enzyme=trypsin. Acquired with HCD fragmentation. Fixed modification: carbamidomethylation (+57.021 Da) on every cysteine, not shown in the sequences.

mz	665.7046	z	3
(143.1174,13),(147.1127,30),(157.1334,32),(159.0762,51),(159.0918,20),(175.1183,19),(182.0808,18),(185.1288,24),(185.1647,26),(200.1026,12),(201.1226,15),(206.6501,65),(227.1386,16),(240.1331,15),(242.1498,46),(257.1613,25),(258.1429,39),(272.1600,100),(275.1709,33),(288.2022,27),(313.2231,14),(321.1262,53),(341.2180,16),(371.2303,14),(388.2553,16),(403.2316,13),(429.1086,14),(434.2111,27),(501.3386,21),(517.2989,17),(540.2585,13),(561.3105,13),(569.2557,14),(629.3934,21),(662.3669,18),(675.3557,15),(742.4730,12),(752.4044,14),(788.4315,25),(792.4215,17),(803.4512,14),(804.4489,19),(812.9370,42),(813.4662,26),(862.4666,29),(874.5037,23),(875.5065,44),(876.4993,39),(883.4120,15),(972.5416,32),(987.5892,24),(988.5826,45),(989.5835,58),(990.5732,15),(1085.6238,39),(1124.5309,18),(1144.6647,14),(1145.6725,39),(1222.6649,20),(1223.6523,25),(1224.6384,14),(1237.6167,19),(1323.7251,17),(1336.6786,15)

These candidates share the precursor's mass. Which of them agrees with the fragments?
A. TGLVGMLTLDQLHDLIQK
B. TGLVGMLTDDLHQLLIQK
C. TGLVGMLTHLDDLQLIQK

C; TGLVGMLTHLDDLQLIQK. Compare the matched b and y ions: 12 for A, 13 for B and 16 for C.

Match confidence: near certain
Interpreted peaks:
- 147.1127: y1+
- 159.0762: b2+
- 257.1613: y2-H2O+
- 258.1429: y2-NH3+
- 272.1600: b3+
- 275.1709: y2+
- 371.2303: b4+
- 388.2553: y3+
- 501.3386: y4+
- 629.3934: y5+
- 662.3669: y11++
- 742.4730: y6+
- 812.9370: y14++
- 862.4666: y15++
- 972.5416: y8+
- 1085.6238: y9+
- 1222.6649: y10+
- 1323.7251: y11+